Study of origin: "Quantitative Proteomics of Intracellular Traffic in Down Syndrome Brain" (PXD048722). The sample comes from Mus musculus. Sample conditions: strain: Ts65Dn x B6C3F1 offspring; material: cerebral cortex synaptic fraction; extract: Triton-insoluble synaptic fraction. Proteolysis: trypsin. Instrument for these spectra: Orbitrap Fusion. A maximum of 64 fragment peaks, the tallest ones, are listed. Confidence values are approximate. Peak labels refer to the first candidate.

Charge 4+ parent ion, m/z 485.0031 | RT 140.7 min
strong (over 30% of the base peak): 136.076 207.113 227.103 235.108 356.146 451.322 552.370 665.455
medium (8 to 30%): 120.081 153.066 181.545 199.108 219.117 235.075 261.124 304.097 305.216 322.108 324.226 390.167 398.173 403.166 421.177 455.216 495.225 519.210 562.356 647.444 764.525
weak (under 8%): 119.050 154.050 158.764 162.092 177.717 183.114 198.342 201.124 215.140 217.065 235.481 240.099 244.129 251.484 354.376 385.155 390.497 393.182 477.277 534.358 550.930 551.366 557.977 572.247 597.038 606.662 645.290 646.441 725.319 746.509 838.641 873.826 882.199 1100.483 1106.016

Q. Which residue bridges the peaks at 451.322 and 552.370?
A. Peak-to-peak difference 101.048; matches threonine (T), residue mass 101.048.

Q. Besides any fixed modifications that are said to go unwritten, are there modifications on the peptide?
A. Yes - oxidation on M10 and a TMTpro tag on K14.

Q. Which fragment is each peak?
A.
451.322	y1
552.370	y2
665.455	y3
764.525	y4
235.108	b2
398.173	b3
495.225	b4
534.358	y2-H2O
647.444	y3-H2O
324.226	y3-H2O^2+
746.509	y4-H2O
207.113	a2
199.108	int PE-CO
215.140	int LT
217.065	int SM[Oxidation]-H2O
227.103	int PE
235.075	int SM[Oxidation]
261.124	int YP
304.097	int SSM[Oxidation]-H2O
322.108	int SSM[Oxidation]
356.146	int PEE
390.167	int YPE
421.177	int VSSM[Oxidation]
455.216	int PEEV
519.210	int YPEE
120.081	imm F
136.076	imm Y
305.216	cleaved tag

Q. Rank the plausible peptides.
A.
  SFYPEEVSSM[Oxidation]VLTK[TMTpro] - 0.98